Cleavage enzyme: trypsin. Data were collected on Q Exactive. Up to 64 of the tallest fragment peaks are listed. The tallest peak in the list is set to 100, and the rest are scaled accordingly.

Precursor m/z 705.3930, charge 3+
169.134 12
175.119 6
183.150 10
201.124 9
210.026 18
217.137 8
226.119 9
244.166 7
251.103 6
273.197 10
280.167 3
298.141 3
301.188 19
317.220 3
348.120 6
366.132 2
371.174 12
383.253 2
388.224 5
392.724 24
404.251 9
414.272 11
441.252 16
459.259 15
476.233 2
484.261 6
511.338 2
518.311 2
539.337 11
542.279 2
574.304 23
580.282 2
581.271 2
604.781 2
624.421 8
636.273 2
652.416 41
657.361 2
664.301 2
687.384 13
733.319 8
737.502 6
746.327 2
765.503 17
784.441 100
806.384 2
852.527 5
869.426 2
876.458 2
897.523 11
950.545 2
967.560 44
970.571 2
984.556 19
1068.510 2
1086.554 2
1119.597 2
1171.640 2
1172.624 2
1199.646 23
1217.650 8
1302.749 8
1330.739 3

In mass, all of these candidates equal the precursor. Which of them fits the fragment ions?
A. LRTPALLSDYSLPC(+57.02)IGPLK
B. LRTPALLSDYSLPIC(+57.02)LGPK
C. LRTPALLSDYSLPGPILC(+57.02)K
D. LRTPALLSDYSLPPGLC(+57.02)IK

Option B. b and y ions that find a matching peak: 15 for A, 17 for B, 14 for C and 14 for D.

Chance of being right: 0.99
Marked peaks: 201.12 internal-LS; 244.17 y2; 251.10 internal-YS; 301.19 y3; 348.12 internal-SDY-H2O; 366.13 internal-SDY; 371.17 internal-PIC(+57.02); 383.25 b7(2+); 392.72 y7(2+); 414.27 y4; 484.26 internal-LPIC(+57.02); 511.34 a5; 539.34 b5; 574.30 y5; 624.42 a6; 652.42 b6; 657.36 b12-NH3(2+); 687.38 y6; 737.50 a7; 765.50 b7; 784.44 y7; 852.53 b8; 897.52 y8; 967.56 b9; 984.56 y9; 1199.65 b11-H2O; 1217.65 b11; 1302.75 a12; 1330.74 b12